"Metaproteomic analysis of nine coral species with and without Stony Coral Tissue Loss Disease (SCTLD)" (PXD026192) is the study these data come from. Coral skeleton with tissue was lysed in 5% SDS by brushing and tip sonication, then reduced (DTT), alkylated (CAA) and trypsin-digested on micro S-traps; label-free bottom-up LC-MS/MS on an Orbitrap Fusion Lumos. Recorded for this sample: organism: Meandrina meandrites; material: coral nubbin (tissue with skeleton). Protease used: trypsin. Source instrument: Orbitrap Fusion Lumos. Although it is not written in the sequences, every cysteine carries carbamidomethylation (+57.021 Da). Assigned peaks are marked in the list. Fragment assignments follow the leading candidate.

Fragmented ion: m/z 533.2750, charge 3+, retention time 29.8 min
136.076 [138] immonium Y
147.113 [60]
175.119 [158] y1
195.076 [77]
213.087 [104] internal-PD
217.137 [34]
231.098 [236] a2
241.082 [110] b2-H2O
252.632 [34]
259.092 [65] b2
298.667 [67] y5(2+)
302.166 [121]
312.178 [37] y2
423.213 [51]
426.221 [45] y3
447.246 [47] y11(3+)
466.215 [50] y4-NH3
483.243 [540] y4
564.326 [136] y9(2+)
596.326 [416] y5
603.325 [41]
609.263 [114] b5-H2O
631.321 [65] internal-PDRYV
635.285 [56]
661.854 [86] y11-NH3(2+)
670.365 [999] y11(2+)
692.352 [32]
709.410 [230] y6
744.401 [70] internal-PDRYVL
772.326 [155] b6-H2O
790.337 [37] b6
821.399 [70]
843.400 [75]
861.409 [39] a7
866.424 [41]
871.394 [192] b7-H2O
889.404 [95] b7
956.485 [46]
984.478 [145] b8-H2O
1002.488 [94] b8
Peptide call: EEPDRYVLIGNHR
Confidence: uncertain, 50%
Other candidates: EEPDRYVIIGNHR, outside chance, 15%; EEPDRYVILGNHR, outside chance, 15%; EEPDRYVLLGNHR, outside chance, 15%
Mass alone cannot separate the I and L versions.
Observed mass: 1596.803 Da